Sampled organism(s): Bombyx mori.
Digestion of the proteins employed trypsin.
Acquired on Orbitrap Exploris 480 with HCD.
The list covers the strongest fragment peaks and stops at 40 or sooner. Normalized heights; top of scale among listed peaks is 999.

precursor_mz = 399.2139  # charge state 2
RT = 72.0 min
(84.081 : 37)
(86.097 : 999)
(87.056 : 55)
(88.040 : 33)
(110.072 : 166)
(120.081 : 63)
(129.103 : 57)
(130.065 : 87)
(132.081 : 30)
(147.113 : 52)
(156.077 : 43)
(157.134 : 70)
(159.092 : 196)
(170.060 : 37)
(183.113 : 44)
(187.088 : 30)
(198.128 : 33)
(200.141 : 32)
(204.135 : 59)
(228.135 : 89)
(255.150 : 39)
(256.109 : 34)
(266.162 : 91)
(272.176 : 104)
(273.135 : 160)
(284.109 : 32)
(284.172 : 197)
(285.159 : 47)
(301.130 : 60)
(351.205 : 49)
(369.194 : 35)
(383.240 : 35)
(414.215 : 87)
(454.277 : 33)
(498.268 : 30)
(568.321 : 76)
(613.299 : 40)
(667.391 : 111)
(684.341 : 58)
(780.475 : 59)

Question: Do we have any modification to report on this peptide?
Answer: Nope.

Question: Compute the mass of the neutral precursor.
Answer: The value is 796.413 Da, the product of (m/z − 1.00728) and 2.

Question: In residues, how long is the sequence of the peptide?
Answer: The peptide is 7 residues long.

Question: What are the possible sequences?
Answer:
* LADFFGK [99%]

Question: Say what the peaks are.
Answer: 86.10 imm. L/I | 157.13 a2 | 120.08 imm. F | 204.14 y2 | 684.34 y6 | 129.10 y1-H2O | 147.11 y1 | 351.21 y3 | 613.30 y5 | 84.08 imm. K-NH3 | 88.04 imm. D | 498.27 y4
Likely interfering peptide: INWIVNAVHK (3+), giving 228.14 b2 | 284.17 y2 | 383.24 y3 | 414.22 b3 | 454.28 y4 | 568.32 y5 | 667.39 y6 | 780.48 y7